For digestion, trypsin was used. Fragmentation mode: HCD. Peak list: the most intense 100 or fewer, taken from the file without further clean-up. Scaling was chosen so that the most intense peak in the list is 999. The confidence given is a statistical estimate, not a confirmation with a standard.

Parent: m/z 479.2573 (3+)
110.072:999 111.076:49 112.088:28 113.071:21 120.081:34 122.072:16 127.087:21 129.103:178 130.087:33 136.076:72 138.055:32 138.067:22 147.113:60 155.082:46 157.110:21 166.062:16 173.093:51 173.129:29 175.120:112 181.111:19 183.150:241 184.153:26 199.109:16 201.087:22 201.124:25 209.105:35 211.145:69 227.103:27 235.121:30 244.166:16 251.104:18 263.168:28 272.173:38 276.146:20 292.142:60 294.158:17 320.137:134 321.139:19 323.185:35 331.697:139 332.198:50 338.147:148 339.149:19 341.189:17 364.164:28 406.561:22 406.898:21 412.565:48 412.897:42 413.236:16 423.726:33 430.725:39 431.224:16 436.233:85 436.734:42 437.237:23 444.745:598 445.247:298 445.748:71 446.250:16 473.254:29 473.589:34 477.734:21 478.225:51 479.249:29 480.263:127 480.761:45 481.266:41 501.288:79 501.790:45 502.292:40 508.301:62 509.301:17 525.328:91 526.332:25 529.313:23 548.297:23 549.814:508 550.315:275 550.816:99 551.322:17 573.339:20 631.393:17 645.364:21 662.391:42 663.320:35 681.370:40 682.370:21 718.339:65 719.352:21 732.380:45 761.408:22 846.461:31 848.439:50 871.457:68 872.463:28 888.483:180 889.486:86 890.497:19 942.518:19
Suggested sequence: EAHPIPEHPRPR (99%)
Modified residues: none
Molecular formula: C63H98N22O17
Precursor error: +1.4 ppm
Explained intensity: 77%
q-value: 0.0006
Termini: one end was not made by the enzyme
Residues the ladder does not order: E1-A2, P6-E7, P9-R10
Fragment annotation: H immonium = 110.072 | H immonium isotope = 111.076 | R-NH3 immonium = 112.088 | y1-H2O = 157.110 | a2 = 173.093 | y1 = 175.120 | int AH-CO = 181.111 | int PI-CO = 183.150 | int PI-CO isotope = 184.153 | int PE-CO = 199.109 | b2 = 201.087 | int AH = 209.105 | int PI = 211.145 | int PE = 227.103 | int HP = 235.121 | y4++ = 263.168 | y2 = 272.173 | b3-H2O = 320.137 | b3-H2O isotope = 321.139 | y5-NH3++ = 323.185 | y5++ = 331.697 | y5++ isotope = 332.198 | b3 = 338.147 | b3 isotope = 339.149 | int PEH = 364.164 | y10+++ = 412.565 | y10+++ isotope = 412.897 | y10+++ 2nd isotope = 413.236 | y7-NH3++ = 436.233 | y7-NH3++ isotope = 436.734 | y7-NH3++ 2nd isotope = 437.237 | y7++ = 444.745 | y7++ isotope = 445.247 | y7++ 2nd isotope = 445.748 | y7++ 3rd isotope = 446.250 | precursor-H2O+++ = 473.254 | precursor-H2O+++ isotope = 473.589 | y8++ = 501.288 | y8++ isotope = 501.790 | y8++ 2nd isotope = 502.292 | y4-NH3 = 508.301 | y4-NH3 isotope = 509.301 | y4 = 525.328 | y4 isotope = 526.332 | y9++ = 549.814 | y9++ isotope = 550.315 | y9++ 2nd isotope = 550.816 | y9++ 3rd isotope = 551.322 | y5-NH3 = 645.364 | y5 = 662.391 | y7-NH3 = 871.457 | y7-NH3 isotope = 872.463 | y7 = 888.483 | y7 isotope = 889.486 | y7 2nd isotope = 890.497